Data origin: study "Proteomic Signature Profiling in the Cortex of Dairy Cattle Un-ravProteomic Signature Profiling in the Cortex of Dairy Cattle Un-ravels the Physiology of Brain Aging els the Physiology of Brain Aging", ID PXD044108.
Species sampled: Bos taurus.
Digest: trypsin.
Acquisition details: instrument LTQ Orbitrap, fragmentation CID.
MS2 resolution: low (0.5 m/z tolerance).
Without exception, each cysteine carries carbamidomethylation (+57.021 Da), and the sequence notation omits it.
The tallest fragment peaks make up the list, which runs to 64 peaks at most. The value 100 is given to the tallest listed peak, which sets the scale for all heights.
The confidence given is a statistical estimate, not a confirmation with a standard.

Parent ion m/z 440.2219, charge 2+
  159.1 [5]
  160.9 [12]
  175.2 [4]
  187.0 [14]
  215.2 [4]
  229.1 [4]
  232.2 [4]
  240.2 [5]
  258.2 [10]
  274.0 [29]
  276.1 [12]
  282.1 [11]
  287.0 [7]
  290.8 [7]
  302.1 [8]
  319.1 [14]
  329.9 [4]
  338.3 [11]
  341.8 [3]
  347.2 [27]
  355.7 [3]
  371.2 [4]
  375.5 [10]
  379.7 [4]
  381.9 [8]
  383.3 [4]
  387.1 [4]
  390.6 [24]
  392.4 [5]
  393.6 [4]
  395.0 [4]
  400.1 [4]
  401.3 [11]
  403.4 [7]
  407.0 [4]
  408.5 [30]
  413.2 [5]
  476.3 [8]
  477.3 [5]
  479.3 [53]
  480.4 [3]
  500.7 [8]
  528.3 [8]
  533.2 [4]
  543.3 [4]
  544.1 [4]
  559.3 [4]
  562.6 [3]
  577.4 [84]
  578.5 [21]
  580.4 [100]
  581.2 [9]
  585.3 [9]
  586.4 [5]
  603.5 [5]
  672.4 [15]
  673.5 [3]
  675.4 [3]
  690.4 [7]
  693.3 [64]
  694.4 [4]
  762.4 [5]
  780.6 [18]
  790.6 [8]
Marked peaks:
* 159.1 = a2+
* 175.2 = y1+
* 187.0 = b2+
* 215.2 = y2-NH3+
* 232.2 = y2+
* 319.1 = y3+
* 347.2 = y6++
* 383.3 = b4-H2O+
* 401.3 = b4+
* 479.3 = y4+
* 480.4 = y4+ M+1
* 543.3 = b5-H2O+
* 580.4 = y5+
* 581.2 = y5+ M+1
* 675.4 = y6-H2O+
* 693.3 = y6+
* 694.4 = y6+ M+1
* 762.4 = y7-H2O+
* 780.6 = y7+
Interpretation: VSITCSGR - 99%
Elemental formula: C34H62N12O13S; Error: +1.4 ppm; Matched intensity: 44%; Cleavages seen: 7 of 7; Protein match: Ig lamda chain variable region (A0A6B9SE81); Position in protein: 20-27; Precursor neutral mass: 878.429 Da